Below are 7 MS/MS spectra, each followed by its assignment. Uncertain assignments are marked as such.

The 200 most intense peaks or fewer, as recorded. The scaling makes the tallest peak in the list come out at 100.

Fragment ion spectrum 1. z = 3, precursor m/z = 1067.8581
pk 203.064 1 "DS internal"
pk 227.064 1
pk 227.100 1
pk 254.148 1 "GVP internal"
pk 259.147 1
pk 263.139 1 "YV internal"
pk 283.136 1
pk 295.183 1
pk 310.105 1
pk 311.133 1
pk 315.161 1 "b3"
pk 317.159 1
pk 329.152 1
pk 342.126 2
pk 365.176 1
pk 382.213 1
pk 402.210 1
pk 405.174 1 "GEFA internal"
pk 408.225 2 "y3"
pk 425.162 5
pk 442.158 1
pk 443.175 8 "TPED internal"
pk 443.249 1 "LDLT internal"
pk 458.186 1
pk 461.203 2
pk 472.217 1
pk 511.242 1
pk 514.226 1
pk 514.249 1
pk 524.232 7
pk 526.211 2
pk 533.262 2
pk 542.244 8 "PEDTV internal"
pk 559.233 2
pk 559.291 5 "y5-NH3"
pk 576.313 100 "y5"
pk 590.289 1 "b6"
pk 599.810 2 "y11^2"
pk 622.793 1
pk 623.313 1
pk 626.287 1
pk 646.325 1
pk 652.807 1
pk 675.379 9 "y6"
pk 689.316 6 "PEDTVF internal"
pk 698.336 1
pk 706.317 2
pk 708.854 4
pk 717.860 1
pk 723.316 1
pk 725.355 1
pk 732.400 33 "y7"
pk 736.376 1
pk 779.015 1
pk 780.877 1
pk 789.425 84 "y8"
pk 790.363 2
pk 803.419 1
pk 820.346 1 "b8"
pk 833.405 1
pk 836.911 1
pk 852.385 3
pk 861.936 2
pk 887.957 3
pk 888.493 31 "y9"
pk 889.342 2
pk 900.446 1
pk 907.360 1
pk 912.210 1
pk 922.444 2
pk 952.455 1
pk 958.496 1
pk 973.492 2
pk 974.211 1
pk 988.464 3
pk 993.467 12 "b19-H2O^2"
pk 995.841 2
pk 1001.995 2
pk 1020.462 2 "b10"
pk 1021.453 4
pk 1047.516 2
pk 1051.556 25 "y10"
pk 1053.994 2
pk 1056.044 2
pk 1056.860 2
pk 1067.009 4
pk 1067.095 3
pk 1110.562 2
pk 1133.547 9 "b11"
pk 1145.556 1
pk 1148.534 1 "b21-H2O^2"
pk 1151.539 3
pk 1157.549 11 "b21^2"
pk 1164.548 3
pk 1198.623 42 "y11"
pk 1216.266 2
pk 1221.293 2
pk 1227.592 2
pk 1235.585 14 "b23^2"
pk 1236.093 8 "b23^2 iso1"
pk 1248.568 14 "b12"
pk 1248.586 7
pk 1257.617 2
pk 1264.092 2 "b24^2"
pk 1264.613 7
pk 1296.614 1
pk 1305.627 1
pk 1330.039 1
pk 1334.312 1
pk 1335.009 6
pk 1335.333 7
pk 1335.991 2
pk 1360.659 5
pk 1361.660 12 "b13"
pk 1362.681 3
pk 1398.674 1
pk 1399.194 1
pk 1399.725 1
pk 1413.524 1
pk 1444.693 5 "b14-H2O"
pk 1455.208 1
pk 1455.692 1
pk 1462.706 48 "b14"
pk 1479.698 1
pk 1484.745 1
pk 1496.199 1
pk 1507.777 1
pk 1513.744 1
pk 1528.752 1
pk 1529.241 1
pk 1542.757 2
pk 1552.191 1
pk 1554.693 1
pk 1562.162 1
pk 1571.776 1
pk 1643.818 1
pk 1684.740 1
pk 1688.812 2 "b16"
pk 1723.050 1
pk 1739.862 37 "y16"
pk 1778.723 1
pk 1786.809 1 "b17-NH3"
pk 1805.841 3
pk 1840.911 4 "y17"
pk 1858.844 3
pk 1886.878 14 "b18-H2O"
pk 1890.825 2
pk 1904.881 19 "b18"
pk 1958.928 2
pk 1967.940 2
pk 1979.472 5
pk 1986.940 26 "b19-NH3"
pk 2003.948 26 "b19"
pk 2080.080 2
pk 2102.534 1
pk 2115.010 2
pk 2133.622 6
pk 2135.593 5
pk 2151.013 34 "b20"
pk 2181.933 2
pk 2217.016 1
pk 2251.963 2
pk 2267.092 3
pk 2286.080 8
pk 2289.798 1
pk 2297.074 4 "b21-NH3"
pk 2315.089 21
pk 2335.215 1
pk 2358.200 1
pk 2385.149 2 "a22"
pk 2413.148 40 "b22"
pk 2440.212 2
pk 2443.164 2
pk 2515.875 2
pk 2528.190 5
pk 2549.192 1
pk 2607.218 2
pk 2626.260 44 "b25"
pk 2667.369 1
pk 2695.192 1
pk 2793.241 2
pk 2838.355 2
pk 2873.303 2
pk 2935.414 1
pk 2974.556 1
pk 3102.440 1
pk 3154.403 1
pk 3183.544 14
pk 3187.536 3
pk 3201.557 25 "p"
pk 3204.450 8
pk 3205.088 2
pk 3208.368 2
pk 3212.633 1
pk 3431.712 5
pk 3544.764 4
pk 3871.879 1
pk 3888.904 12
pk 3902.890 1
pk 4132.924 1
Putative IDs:
#1 KGEFAGDDSLLDLTPEDTVFYVGGVPANFK | very high, 99%
Modified residues: none | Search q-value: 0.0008 | Protein's organism: Mus musculus | Observed mass: 3200.552 Da

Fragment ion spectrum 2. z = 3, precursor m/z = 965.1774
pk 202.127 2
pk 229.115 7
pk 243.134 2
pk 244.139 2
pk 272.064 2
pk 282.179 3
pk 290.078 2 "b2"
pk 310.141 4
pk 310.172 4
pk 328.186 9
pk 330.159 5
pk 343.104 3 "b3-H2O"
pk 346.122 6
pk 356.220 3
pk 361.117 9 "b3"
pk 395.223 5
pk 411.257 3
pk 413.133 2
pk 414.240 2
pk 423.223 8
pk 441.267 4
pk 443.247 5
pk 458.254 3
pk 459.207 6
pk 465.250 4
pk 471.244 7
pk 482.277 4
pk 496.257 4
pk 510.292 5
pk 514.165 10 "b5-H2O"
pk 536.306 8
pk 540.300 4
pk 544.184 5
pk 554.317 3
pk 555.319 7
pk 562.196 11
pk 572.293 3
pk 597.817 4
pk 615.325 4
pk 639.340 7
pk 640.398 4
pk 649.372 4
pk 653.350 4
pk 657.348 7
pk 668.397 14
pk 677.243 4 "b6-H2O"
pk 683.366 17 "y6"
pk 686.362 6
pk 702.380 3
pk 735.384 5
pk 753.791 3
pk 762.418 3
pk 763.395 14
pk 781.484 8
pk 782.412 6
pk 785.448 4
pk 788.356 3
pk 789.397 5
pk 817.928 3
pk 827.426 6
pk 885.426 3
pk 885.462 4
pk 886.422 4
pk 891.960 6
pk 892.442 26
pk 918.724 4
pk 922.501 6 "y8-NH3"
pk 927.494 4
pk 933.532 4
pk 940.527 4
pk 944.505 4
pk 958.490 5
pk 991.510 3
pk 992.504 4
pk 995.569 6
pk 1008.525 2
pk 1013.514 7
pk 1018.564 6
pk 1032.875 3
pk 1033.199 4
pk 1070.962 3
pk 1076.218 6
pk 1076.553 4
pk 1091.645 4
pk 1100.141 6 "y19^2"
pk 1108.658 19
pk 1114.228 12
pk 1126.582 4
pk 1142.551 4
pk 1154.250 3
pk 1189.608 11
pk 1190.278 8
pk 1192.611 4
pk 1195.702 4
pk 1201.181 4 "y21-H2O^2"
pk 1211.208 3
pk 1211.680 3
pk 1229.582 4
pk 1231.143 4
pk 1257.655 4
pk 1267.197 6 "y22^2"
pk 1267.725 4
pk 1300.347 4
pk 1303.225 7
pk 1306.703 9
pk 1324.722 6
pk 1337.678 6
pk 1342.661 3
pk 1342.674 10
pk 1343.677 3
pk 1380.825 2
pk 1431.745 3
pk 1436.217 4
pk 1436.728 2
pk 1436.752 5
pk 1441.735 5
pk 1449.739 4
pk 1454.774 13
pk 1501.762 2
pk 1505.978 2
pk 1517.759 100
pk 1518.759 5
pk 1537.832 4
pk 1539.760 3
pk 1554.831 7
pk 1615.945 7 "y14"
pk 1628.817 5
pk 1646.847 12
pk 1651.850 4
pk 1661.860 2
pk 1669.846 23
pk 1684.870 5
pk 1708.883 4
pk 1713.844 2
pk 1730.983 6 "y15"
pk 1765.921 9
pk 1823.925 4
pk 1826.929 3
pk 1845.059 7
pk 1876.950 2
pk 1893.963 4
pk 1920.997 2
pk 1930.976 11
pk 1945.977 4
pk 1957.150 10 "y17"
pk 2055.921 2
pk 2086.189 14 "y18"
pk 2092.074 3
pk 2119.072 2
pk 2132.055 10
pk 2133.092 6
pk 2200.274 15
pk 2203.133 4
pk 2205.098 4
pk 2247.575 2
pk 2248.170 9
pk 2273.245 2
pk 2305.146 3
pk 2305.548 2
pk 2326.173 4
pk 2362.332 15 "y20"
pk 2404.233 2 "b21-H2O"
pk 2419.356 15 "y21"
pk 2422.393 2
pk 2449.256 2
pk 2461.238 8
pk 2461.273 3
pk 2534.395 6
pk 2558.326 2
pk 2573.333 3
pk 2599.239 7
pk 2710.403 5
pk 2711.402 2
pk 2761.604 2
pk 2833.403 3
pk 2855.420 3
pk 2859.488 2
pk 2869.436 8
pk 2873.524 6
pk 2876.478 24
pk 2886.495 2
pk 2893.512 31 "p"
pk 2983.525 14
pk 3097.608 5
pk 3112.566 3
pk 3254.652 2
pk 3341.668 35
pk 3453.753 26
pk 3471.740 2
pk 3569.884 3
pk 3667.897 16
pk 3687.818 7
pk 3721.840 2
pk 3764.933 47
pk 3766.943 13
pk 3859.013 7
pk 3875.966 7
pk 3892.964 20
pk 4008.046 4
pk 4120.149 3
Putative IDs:
#1 EC(+57.02)ANGYLELLDHVLLTLQKPNPDLK | high, 90%
Modified residues: carbamidomethylation on C2 | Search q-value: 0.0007 | Protein's organism: Mus musculus | Observed mass: 2892.510 Da

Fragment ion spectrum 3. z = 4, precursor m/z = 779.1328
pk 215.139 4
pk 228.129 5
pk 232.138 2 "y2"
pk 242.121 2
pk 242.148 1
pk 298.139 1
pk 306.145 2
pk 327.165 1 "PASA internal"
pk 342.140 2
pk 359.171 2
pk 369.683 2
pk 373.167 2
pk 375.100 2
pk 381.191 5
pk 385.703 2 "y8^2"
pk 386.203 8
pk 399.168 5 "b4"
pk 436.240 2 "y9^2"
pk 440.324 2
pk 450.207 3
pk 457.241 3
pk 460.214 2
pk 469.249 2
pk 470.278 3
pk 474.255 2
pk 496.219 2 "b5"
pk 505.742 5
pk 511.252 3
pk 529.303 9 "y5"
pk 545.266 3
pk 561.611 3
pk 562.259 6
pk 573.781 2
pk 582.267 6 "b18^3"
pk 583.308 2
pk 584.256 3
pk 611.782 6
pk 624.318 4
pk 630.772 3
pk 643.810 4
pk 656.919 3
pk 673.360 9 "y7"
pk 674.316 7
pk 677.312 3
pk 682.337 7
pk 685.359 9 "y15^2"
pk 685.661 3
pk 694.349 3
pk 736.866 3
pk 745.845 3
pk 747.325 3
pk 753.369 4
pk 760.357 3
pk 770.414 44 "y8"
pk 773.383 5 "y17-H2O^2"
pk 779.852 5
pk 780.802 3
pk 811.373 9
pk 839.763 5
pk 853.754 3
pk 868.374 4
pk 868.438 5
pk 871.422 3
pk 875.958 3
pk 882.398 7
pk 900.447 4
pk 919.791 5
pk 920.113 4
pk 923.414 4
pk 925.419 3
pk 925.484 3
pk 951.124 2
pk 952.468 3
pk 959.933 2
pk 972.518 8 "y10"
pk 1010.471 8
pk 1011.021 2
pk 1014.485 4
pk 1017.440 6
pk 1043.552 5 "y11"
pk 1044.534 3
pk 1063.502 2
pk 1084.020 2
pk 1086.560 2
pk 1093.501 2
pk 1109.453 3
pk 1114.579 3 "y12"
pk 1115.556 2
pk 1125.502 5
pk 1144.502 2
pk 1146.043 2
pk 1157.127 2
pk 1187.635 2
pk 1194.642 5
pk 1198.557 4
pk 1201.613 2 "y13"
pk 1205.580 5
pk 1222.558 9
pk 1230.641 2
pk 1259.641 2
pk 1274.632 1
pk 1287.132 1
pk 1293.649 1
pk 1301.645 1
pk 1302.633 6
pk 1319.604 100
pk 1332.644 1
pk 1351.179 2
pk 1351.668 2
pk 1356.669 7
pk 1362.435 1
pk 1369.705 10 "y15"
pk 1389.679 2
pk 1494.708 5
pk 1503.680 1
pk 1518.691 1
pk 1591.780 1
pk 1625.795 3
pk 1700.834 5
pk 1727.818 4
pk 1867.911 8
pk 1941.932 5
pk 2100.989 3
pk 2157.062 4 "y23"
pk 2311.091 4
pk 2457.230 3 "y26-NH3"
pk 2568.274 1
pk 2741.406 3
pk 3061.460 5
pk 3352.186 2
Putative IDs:
#1 (-17.03)-QVMGPSGP(+15.99)GFHGNVVSGHPASAATTPGSPSLGR | low, 55%
#2 (-17.03)-QVMGPSGPGFH(+15.99)GNVVSGHPASAATTPGSPSLGR | very low, 15%
#3 (-17.03)-QVM(+15.99)GPSGPGFHGNVVSGHPASAATTPGSPSLGR | very low, 10%
#4 (-17.03)-QVMGPSGPGFHGNVVSGH(+15.99)PASAATTPGSPSLGR | very low, 10%
Positional isomers that this scan does not fully resolve.
Protein's organism: Mus musculus | Observed mass: 3112.502 Da

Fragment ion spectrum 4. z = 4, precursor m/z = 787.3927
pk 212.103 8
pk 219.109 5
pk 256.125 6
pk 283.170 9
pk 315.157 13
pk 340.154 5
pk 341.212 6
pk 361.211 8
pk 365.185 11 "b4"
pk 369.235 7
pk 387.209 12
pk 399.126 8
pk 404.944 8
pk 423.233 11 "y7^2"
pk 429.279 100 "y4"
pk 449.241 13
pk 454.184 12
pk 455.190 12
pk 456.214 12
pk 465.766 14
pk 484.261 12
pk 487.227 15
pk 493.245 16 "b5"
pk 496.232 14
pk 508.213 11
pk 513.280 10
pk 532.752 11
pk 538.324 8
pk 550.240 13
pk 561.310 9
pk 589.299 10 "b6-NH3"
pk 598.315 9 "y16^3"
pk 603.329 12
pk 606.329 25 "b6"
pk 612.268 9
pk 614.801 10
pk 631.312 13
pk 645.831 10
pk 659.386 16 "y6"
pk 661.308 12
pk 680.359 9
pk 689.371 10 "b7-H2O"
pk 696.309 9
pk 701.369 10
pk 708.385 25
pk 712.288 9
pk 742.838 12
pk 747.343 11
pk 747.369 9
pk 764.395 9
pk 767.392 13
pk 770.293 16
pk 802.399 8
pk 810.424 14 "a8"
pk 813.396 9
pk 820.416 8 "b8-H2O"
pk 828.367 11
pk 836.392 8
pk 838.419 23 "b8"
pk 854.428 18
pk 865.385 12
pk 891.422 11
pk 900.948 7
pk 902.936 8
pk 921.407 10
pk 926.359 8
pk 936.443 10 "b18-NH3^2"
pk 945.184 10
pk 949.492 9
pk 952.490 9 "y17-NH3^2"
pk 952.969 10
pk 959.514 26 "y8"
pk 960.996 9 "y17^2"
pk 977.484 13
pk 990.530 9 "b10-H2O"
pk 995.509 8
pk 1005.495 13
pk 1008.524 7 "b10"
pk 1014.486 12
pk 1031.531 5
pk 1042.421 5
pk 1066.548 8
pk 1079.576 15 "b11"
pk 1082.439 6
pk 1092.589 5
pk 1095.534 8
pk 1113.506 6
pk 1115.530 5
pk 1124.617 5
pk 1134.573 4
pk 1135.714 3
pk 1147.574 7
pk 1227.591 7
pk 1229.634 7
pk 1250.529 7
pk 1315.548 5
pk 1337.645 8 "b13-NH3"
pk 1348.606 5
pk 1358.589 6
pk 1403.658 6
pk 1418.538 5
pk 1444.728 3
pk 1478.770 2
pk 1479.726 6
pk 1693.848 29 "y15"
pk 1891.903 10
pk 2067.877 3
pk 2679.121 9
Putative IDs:
#1 GGHLQLTMLGAM(+15.99)QVSQYGDLANWMVPGKK | high, 90%
Modified residues: oxidation on M12 | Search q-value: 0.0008 | Observed mass: 3145.542 Da

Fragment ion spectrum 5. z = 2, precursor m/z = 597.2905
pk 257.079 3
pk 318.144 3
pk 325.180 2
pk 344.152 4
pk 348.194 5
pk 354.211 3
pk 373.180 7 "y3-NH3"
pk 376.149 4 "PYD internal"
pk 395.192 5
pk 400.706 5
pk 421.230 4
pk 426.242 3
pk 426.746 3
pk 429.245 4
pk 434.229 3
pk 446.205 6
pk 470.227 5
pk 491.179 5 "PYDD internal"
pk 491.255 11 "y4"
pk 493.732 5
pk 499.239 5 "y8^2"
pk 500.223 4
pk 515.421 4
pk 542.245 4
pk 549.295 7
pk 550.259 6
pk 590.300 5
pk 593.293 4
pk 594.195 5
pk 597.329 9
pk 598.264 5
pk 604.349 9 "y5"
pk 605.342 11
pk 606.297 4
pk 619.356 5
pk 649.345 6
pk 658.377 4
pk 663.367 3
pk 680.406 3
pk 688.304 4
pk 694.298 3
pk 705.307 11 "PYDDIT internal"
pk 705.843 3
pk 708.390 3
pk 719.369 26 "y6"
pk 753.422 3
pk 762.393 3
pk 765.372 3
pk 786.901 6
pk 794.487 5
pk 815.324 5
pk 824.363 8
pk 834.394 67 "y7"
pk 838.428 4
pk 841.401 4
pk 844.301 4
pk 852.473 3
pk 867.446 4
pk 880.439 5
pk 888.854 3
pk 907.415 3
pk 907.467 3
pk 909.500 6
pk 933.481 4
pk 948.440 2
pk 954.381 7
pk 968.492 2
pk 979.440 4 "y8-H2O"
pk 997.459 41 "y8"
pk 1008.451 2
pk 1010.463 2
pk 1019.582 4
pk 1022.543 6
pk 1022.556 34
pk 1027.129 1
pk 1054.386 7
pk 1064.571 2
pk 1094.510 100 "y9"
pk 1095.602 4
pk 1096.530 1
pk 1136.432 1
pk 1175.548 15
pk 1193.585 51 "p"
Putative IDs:
#1 VPYDDITTNR | very high, 99%
Modified residues: none | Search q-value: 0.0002 | Protein's organism: Mus musculus | Observed mass: 1192.566 Da

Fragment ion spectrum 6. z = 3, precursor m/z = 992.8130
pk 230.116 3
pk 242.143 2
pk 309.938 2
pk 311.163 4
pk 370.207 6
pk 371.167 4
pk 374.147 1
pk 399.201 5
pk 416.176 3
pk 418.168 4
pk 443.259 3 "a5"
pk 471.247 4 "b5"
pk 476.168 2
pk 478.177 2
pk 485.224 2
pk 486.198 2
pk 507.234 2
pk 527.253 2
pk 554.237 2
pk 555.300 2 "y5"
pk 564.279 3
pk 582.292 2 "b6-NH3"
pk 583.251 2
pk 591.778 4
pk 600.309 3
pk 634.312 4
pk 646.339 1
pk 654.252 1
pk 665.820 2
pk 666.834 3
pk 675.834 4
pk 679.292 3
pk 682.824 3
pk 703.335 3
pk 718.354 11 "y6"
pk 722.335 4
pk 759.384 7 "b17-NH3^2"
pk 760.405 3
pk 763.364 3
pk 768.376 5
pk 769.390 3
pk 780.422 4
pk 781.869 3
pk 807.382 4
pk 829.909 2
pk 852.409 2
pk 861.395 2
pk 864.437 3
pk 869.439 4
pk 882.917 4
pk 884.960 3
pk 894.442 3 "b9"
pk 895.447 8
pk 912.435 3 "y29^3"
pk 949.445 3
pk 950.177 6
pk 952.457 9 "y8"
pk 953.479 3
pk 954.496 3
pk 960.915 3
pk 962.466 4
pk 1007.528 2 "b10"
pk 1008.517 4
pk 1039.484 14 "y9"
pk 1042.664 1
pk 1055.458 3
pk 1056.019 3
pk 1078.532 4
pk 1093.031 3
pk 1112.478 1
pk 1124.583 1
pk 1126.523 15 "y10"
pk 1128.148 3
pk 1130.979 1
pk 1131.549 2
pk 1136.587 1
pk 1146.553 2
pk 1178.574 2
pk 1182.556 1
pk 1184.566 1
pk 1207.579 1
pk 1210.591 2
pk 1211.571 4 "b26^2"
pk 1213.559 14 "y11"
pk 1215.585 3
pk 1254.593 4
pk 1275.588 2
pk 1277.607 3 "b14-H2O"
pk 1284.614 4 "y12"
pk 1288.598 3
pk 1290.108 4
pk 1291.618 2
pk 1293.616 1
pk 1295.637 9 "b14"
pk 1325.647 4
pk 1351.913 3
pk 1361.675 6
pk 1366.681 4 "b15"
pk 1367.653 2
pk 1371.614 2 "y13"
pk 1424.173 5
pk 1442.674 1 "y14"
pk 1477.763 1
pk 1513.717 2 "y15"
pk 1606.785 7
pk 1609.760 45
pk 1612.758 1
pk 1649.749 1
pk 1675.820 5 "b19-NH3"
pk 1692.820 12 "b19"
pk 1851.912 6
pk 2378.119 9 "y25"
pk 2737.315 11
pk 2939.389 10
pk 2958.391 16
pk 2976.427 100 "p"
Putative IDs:
#1 LQSAAQSAHLGSGSAPAASASSSFSYGVSHR | very high, 99%
Modified residues: none | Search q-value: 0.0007 | Protein's organism: Mus musculus | Observed mass: 2975.417 Da

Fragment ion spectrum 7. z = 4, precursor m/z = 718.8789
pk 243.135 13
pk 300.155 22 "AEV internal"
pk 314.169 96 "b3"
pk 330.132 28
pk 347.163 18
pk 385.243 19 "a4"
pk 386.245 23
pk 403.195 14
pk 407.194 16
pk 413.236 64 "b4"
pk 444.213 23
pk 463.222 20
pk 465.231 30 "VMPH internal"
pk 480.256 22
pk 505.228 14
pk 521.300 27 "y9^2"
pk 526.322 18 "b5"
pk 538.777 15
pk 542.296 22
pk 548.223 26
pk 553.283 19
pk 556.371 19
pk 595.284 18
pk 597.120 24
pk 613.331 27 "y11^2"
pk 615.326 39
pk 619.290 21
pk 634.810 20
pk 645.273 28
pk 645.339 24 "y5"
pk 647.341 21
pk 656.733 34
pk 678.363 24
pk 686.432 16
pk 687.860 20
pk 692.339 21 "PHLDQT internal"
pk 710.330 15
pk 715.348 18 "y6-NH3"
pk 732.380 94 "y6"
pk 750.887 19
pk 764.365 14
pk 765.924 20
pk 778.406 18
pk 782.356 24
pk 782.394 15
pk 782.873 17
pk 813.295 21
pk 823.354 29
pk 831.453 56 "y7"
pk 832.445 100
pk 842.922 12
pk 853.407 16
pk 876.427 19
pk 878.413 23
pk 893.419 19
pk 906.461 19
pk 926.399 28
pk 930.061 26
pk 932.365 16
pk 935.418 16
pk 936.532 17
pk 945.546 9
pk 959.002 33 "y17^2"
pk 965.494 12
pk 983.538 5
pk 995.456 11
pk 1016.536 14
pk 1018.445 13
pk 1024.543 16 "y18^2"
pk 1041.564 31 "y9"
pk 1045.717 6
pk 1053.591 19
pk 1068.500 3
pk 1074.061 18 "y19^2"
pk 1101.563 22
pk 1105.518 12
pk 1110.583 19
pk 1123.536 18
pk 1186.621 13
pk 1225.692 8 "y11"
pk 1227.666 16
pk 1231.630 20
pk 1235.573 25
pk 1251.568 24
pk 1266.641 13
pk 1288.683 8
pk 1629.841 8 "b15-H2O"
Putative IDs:
#1 LAEVLEAVMPHLDQTPSPLVSSVFHR | high, 90%
Modified residues: none | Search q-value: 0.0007 | Protein's organism: Mus musculus | Observed mass: 2871.486 Da

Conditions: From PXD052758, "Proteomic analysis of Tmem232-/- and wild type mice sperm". Organism: Mus musculus. Proteins were proteolysed with trypsin. Source instrument: timsTOF Pro. Note that fragments of known charge are reported as if singly charged.